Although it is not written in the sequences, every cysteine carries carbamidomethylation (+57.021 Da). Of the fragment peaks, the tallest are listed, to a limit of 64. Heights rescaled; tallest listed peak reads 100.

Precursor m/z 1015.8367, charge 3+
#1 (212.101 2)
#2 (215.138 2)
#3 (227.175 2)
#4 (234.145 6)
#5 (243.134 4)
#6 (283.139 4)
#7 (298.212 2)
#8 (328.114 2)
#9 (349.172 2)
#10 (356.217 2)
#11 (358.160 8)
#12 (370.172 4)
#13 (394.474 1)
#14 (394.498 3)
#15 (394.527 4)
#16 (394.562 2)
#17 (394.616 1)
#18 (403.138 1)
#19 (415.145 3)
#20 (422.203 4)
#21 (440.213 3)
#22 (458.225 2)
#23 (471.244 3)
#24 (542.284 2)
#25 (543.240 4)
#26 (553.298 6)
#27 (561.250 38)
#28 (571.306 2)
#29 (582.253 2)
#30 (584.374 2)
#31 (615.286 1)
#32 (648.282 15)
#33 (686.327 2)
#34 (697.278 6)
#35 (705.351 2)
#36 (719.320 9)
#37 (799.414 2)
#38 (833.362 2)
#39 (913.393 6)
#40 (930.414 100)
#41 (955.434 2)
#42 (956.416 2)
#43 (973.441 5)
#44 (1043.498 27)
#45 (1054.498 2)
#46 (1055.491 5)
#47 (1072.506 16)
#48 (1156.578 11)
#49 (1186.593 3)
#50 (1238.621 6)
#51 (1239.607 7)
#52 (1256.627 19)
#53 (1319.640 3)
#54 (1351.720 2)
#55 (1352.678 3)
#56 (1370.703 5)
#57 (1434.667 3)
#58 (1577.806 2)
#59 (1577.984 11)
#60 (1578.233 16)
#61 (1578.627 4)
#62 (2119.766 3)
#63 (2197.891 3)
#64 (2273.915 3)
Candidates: {"ELNTICNQVLALLEDYLLPNASPDDSK": "99%"}
Calculated monoisotopic mass: 3044.5012 Da | Precursor error: -4.3 ppm | Backbone bonds with an ion: 17 of 26 | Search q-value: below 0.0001 | Precursor neutral mass: 3044.488 Da
Marked peaks: y2 234.145 | y3 349.172 | y5 561.250 | y6 648.282 | y7 719.320 | y8 833.362 | y9 930.414 | y10 1043.498 | y11 1156.578 | y12 1319.640 | y13 1434.667 | b2 243.134 | b4 458.225 | b5 571.306 | b8 973.441 | b9 1072.506 | b11 1256.627 | y5-H2O 543.240 | y9-NH3 913.393 | b4-H2O 440.213 | b5-H2O 553.298 | b8-H2O 955.434 | b8-NH3 956.416 | b9-H2O 1054.498 | b9-NH3 1055.491 | b11-H2O 1238.621 | b11-NH3 1239.607 | b12-NH3 1352.678 | a2 215.138 | internal PN 212.101 | internal LL 227.175 | internal PNA 283.139 | internal LAL 298.212 | internal PDD 328.114 | internal LLE 356.217 | internal LED 358.160 | internal PNAS 370.172 | internal CNQ 403.138 | internal SPDD 415.145 | internal LLED 471.244 | internal PNASPD 582.253

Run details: Sample source (organism): Schistosoma mansoni. Experimental condition: material: esophageal fragment of adult worm; time: adult, 45 days after mouse infection. Digestion protease: trypsin. Spectrometer: Q Exactive HF.